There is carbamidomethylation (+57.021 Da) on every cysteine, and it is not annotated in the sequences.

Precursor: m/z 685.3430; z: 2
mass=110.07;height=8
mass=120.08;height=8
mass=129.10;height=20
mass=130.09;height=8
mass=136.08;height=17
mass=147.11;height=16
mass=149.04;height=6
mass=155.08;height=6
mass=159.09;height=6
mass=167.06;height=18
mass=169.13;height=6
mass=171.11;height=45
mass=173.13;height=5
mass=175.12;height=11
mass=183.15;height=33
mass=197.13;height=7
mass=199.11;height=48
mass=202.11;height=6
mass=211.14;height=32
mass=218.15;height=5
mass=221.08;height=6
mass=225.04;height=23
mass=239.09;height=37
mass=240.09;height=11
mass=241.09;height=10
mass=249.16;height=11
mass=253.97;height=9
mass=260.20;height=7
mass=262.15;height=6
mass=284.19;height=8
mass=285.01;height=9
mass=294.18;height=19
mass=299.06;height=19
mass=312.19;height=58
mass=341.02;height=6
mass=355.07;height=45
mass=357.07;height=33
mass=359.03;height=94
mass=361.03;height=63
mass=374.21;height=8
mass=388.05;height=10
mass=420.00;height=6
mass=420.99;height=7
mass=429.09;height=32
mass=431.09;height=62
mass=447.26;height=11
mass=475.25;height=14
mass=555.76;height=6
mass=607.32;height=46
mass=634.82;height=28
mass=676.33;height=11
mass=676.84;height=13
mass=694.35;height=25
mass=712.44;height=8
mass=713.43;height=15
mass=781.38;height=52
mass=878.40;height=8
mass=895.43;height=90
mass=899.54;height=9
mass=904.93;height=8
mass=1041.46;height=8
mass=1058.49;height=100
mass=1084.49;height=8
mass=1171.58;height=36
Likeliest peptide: TPLYNSSPFTSR
Certainty: 0.99
Modifications: none | Molecular formula: C61H92N16O20 | Calculated mass: 1368.6674 Da | Precursor mass error: +3.0 ppm | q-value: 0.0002 | Observed mass: 1368.671 Da | Residues whose order the peaks leave open: P8-T10
Fragment assignments: [(120.08, "Imm-F"), (136.08, "Imm-Y"), (171.11, "a2"), (175.12, "y1"), (183.15, "PL-CO internal"), (199.11, "b2"), (211.14, "PL internal"), (262.15, "y2"), (294.18, "b3-H2O"), (312.19, "b3"), (374.21, "PLY internal"), (447.26, "a4"), (475.25, "b4"), (607.32, "y5"), (634.82, "y11++"), (676.33, "b6"), (694.35, "y6"), (781.38, "y7"), (878.40, "y8-NH3"), (895.43, "y8"), (1041.46, "y9-NH3"), (1058.49, "y9"), (1171.58, "y10")]

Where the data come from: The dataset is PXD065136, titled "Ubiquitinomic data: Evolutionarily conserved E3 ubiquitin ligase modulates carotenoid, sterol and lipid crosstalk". Sample source (organism): Phaffia rhodozyma. Sample conditions: strain: CBS 6938; genotype: wild type; material: cells; time: 12 h culture; extract: K-ε-GG ubiquitin remnant peptide enrichment. Digestion enzyme: trypsin. Fragmentation by HCD; spectra measured on Q Exactive HF-X.